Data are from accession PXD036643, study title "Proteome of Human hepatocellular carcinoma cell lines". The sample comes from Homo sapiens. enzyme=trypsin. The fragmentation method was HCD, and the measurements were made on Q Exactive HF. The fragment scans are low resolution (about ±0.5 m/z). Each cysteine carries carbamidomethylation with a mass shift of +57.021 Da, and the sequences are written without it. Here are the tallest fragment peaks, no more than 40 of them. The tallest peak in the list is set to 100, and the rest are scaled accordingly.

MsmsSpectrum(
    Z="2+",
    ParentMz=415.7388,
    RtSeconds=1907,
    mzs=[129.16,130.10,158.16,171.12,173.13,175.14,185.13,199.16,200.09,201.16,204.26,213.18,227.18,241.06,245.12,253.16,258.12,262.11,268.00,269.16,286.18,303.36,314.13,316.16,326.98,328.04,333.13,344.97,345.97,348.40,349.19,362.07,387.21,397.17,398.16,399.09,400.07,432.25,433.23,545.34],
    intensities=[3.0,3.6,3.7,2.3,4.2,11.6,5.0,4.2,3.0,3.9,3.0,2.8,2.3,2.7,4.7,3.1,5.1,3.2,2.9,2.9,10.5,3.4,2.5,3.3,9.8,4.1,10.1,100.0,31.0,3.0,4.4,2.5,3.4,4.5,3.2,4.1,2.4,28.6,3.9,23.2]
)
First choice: GVELEKR
How sure: weak
Not ruled out: EGVLEKR [very weak]
The evidence is split between these peptides.
Measured neutral mass: 829.463 Da
Annotation (top candidate): 432.25 is y3, 545.34 is y4, 175.14 is y1, 286.18 is b3, 258.12 is a3, 433.23 is y3 isotope, 303.36 is y2, 129.16 is a2